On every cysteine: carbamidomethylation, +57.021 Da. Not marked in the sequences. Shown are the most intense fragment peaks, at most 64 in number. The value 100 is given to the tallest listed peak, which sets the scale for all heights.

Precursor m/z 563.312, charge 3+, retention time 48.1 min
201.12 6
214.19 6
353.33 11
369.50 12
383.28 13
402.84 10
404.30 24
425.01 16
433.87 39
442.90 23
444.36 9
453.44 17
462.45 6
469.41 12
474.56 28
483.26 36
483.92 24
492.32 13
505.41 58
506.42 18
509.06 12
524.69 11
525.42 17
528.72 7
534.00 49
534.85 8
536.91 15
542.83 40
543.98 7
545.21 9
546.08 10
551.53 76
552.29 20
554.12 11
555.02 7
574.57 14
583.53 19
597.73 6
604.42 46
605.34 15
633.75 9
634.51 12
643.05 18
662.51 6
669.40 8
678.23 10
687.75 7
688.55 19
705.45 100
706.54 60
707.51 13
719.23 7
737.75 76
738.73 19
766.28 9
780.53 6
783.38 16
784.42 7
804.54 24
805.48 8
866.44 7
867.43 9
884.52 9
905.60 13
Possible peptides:
- QFVHDGVTVTVTGISK | 0.99
Chemical formula: C75H122N20O24
Bonds covered: 7 of 15
Measured neutral mass: 1686.914 Da
Marked peaks:
201.12 6 unknown
214.19 6 unknown
353.33 11 y7 2+
369.50 12 unknown
383.28 13 unknown
402.84 10 y8 2+
404.30 24 y4
425.01 16 unknown
433.87 39 b8-H2O 2+
442.90 23 b8 2+
444.36 9 unknown
453.44 17 y9 2+
462.45 6 unknown
469.41 12 unknown
474.56 28 unknown
483.26 36 b9-H2O 2+
483.92 24 unknown
492.32 13 b9 2+
505.41 58 y5
506.42 18 y5 13C
509.06 12 unknown
524.69 11 unknown
525.42 17 unknown
528.72 7 unknown
534.00 49 b10-H2O 2+
534.85 8 unknown
536.91 15 unknown
542.83 40 b10 2+
543.98 7 unknown
545.21 9 unknown
546.08 10 unknown
551.53 76 unknown
552.29 20 unknown
554.12 11 unknown
555.02 7 unknown
574.57 14 unknown
583.53 19 b11-H2O 2+
597.73 6 unknown
604.42 46 y6
605.34 15 y6 13C
633.75 9 unknown
634.51 12 unknown
643.05 18 b12 2+
662.51 6 b13-H2O 2+
669.40 8 unknown
678.23 10 unknown
687.75 7 unknown
688.55 19 unknown
705.45 100 y7
706.54 60 y7 13C
707.51 13 unknown
719.23 7 unknown
737.75 76 unknown
738.73 19 unknown
766.28 9 unknown
780.53 6 y15 2+
783.38 16 b7
784.42 7 b7 13C
804.54 24 y8
805.48 8 y8 13C
866.44 7 b8-H2O
867.43 9 unknown
884.52 9 b8
905.60 13 y9

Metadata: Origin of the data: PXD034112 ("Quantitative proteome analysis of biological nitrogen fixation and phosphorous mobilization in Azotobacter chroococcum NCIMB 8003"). Conditions of this sample: organism: Azotobacter chroococcum; strain: NCIMB 8003; material: cells. Proteins were subjected to digestion with trypsin. The instrument was Orbitrap Fusion, and the fragmentation method was CID. MS2 resolution: low (0.5 m/z tolerance).